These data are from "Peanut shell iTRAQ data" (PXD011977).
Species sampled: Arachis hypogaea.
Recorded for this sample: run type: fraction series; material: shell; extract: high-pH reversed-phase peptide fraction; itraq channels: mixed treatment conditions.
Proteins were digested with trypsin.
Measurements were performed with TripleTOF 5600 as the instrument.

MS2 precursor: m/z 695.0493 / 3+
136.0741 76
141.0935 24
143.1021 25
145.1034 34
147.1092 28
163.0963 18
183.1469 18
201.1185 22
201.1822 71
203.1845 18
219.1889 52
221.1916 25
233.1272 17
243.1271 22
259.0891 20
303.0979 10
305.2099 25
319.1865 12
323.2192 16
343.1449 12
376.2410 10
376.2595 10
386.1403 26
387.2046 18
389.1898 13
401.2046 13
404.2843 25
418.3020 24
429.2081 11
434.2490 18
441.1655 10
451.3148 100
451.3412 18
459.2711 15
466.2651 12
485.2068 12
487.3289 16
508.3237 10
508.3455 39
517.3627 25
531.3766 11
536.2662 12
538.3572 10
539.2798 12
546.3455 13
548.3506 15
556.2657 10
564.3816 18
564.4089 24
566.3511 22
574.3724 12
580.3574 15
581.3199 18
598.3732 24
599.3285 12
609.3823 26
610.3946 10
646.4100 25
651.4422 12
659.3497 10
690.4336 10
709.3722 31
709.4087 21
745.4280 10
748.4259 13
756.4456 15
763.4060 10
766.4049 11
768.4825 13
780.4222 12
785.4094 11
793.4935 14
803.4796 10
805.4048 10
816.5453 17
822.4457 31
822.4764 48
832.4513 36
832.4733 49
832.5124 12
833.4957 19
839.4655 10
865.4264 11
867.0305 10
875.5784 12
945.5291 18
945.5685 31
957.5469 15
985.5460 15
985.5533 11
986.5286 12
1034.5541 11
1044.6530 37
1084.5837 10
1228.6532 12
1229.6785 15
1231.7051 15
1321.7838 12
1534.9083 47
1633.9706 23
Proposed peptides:
1) [iTRAQ8plex]-EFQLYVSGVFTGK[iTRAQ8plex], 0.99
Modified residues: an iTRAQ 8-plex tag on the N-terminus and an iTRAQ 8-plex tag on K13; Bond coverage: 11 of 12; Protein match: Cysteine proteinase (Ahy_B06g085984, A0A444YW80); Residues: 280-292; Protein's organism: Arachis hypogaea; Observed mass: 2082.126 Da; Residues whose order the peaks leave open: S7-G8
Peak labels: {"y1+": 451.3148, "y2+": 508.3455, "y3+": 609.3823, "y4+": 756.4456, "b1+": 434.2490, "b2+": 581.3199, "b3+": 709.3722, "b4+": 822.4764, "b5+": 985.5460, "b6+": 1084.5837, "b8+": 1228.6532, "imm. Y": 136.0741, "tag ion": 305.2099}